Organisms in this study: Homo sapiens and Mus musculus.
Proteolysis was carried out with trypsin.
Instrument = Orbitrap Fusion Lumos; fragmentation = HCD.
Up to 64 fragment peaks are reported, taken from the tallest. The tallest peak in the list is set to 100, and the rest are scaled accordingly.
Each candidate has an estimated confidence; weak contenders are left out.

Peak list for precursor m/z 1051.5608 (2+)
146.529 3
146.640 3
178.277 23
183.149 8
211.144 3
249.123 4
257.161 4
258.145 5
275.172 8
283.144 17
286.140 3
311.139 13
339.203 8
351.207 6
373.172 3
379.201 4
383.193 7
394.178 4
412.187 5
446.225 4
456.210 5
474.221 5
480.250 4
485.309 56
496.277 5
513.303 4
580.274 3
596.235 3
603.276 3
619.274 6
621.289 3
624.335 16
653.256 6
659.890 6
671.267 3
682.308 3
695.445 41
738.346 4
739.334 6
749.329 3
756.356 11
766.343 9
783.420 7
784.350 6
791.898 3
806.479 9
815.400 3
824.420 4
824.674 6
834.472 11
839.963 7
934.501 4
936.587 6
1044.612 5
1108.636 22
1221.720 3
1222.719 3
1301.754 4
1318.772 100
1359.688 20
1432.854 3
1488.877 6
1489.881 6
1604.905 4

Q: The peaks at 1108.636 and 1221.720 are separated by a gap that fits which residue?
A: The spacing comes out at 113.084. That corresponds to leucine or isoleucine (L/I), residue mass 113.084.

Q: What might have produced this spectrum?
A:
#1 YFTSDGLPIGDLQPLPIQK: 0.99

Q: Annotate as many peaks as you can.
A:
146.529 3 ?
146.640 3 ?
178.277 23 ?
183.149 8 int(LP-CO)
211.144 3 int(LP)
249.123 4 int(FT)
257.161 4 y2-H2O
258.145 5 y2-NH3
275.172 8 y2
283.144 17 a2
286.140 3 int(DGL)
311.139 13 b2
339.203 8 int(LQP)
351.207 6 ?
373.172 3 int(SDGL)
379.201 4 ?
383.193 7 int(DGLP)
394.178 4 b3-H2O
412.187 5 b3
446.225 4 ?
456.210 5 ?
474.221 5 ?
480.250 4 ?
485.309 56 y4
496.277 5 int(PIGDL)
513.303 4 ?
580.274 3 ?
596.235 3 b5-H2O
603.276 3 ?
619.274 6 ?
621.289 3 ?
624.335 16 int(PIGDLQ)
653.256 6 b6-H2O
659.890 6 y12(2+)
671.267 3 b6
682.308 3 ?
695.445 41 y6
738.346 4 ?
739.334 6 ?
749.329 3 ?
756.356 11 a7
766.343 9 b7-H2O
783.420 7 ?
784.350 6 b7
791.898 3 ?
806.479 9 y7-NH3
815.400 3 ?
824.420 4 ?
824.674 6 ?
834.472 11 ?
839.963 7 ?
934.501 4 ?
936.587 6 y8
1044.612 5 ?
1108.636 22 y10
1221.720 3 y11
1222.719 3 y11 isotope
1301.754 4 y12-NH3
1318.772 100 y12
1359.688 20 ?
1432.854 3 ?
1488.877 6 y14
1489.881 6 y14 isotope
1604.905 4 ?

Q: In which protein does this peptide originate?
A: Mdm2-binding protein (MTBP, Q96DY7, Homo sapiens), residues 609 to 627.

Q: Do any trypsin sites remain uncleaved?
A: It has none.

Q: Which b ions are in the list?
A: b2, b3, b6 and b7.

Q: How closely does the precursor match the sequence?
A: The calculated value is m/z 1051.5621, and the resulting error is -1.2 ppm.